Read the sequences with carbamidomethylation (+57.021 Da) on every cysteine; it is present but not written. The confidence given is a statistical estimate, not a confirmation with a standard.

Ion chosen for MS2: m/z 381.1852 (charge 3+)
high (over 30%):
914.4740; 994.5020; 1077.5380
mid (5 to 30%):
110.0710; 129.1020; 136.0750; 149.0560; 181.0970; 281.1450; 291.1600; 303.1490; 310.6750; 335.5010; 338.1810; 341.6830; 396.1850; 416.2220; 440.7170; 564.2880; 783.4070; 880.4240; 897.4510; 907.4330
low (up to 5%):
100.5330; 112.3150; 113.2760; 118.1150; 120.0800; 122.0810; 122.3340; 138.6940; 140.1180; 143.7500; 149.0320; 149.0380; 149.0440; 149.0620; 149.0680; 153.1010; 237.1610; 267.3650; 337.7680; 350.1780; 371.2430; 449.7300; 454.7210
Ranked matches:
1. M[Oxidation]PNTTSRRY - almost certain, 99%
Modifications: oxidation on M1
Elemental formula: C46H76N16O16S
Monoisotopic mass: 1140.5346 Da
Error: -0.7 ppm
Intensity explained: 34%
Bonds covered: 6 of 8
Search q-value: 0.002
Protein: Trafficking kinesin-binding protein 1 (TRAK1, Q9UPV9)
Protein positions: 355-363
Order taken from the database: S6-R7, R8-Y9
Peak annotations: y8 = 994.50; y6 = 783.41; y7 = 897.45; y5^2 = 341.68; y4^2 = 291.16; y7-NH3 = 880.42; y4-NH3 = 564.29; Y immonium = 136.08; y2 = 338.18; y7-NH3^2 = 440.72; b4-CH4SO = 396.19; b2-CH4SO = 181.10

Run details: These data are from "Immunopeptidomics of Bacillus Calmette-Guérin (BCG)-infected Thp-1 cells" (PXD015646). Sample conditions: organism: Homo sapiens infected with Mycobacterium bovis BCG; strain: THP-1; material: macrophage-like cells (PMA-differentiated); treatment: infection with BCG-GFP; extract: HLA class I-bound peptides (W6/32 immunoprecipitation); fraction: pooled odd HPLC fractions. Digestion protocol: none (no protease). Instrument of acquisition: Orbitrap Fusion Lumos.